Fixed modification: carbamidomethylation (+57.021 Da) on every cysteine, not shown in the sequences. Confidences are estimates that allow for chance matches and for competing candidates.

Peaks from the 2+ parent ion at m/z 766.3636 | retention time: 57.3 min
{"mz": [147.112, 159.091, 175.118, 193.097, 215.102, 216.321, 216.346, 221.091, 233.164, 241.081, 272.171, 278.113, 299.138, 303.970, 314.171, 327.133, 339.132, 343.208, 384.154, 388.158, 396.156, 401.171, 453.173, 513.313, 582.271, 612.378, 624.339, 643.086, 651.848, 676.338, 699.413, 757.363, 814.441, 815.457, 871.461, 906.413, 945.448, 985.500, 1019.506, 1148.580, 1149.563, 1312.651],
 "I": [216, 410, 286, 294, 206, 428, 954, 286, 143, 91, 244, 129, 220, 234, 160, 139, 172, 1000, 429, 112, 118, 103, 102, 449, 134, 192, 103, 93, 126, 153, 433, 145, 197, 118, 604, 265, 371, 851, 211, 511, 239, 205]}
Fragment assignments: y1 (175.118); a2 (193.097); b2 (221.091); YN internal (278.113); YY-CO internal (299.138); YY internal (327.133); y3 (343.208); b3 (384.154); y5 (513.313); y6 (612.378); y7 (699.413); y8 (814.441); y9 (871.461); y10 (985.500)
Sequence: GYYYNGDSVGLPAR
Certainty: secure
Lower-ranked matches: nothing close
Modifications: none | Chemical formula: C69H98N18O22 | Mass error: +1.5 ppm | Bond coverage: 10 of 13 | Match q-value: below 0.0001 | Protein match: Ubiquitin-like modifier-activating enzyme ATG7 (ATG7, A0AAA9T663) | Taxon: Bos taurus | Precursor neutral mass: 1530.713 Da | Stretches of unproven order: G1-Y2, G10-L11, P12-A13

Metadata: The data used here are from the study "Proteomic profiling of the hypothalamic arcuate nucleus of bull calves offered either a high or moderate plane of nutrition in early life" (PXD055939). Derived from Bos taurus. Recorded for this sample: material: hypothalamic arcuate nucleus. Peptides were generated by digestion with trypsin. Mass spectrometer Q Exactive HF, fragmentation HCD.